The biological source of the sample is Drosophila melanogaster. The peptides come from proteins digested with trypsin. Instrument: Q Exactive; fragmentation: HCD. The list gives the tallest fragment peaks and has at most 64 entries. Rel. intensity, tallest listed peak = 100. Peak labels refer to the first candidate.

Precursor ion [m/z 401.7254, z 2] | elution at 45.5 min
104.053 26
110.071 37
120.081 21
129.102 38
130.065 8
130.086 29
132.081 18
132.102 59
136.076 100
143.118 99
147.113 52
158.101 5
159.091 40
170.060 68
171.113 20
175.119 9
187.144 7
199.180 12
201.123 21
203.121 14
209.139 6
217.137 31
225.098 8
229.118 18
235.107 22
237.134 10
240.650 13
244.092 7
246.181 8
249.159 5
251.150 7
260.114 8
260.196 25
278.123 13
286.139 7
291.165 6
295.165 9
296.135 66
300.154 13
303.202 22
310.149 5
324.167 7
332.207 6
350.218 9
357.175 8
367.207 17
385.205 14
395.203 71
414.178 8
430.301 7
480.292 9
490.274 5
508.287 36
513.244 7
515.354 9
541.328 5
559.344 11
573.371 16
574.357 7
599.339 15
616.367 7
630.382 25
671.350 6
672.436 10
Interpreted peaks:
- 110.071: immonium H
- 132.102: y(1)
- 136.076: immonium Y
- 278.123: b(3)-H2O
- 295.165: y(2)
- 296.135: b(3)
- 324.167: internal SHV
- 350.218: internal HVL
- 367.207: a(4)
- 395.203: b(4)
- 480.292: a(5)
- 490.274: b(5)-H2O
- 508.287: b(5)
- 671.350: b(6)
Top candidate: ASHVLYI
Est. probability: 90%
Formula: C38H59N9O10
Precursor mass error: -2.8 ppm
Matched intensity: 34%
Cleavages seen: 4 of 6
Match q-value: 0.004
Protein: Acinus, isoform A (Acn, Q9VJ12)
Organism: Drosophila melanogaster
Order not shown by the fragments: A1-H3